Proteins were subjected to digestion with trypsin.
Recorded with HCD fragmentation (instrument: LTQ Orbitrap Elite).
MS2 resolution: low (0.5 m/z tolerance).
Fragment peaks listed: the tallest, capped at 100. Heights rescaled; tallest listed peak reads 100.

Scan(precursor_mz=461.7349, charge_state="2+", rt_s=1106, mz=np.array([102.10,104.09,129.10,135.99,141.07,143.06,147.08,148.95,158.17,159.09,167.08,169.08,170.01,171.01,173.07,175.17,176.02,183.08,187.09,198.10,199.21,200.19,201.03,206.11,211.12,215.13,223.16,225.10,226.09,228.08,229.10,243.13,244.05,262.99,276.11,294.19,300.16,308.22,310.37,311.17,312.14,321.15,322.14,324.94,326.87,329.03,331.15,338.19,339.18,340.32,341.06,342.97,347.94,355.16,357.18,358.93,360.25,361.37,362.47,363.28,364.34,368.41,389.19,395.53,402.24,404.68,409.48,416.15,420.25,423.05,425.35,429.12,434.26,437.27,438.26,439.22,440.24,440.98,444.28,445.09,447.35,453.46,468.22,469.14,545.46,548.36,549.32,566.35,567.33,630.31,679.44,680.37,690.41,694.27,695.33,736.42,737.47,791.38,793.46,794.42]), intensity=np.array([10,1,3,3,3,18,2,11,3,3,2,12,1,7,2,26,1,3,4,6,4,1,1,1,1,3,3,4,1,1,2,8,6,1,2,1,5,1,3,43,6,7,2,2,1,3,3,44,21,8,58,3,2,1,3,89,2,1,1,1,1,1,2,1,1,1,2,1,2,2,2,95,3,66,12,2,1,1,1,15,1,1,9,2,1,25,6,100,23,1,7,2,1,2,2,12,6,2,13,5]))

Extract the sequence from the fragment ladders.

The precursor m/z of 461.7349 at charge 2+ translates to a neutral mass of 921.455 Da.

y series | from C-terminus | start H2O + H+ (19.018):
y1 175.17: +156.15 = R
y2 338.19: +163.02 = Y
y3 437.27: +99.08 = V
y4 566.35: +129.08 = E
y5 679.44: +113.09 = L/I
y6 736.42: +56.98 = G
y7 793.46: +57.04 = G
From the end of the y ladder to the whole peptide (MH+): 129.00 = E

b ions read from the N-terminal end; the starting point is a proton (1.007):
b? 187.09: +186.08 = maybe W, or A + D, or E + G, or S + V; order not shown
b? 357.18: +170.09 = maybe A + V, or G + L/I; order not shown

EGGLEVYR is the matched peptide, and its calculated mass is 921.456 Da. Note that the steps do not separate L from I.

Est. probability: 0.99
Peak identities:
ion	m/z
a1	102.10
y1-NH3	158.17
a2	159.09
b2-H2O	169.08
y1	175.17
b2	187.09
y2-NH3	321.15
y2	338.19
b4	357.18
y3-NH3	420.25
y3	437.27
y3 13C	438.26
b5-H2O	468.22
b5-H2O 13C	469.14
y4-H2O	548.36
y4	566.35
y5	679.44
y5 13C	680.37
y6	736.42
y6 13C	737.47
y7	793.46
y7 13C	794.42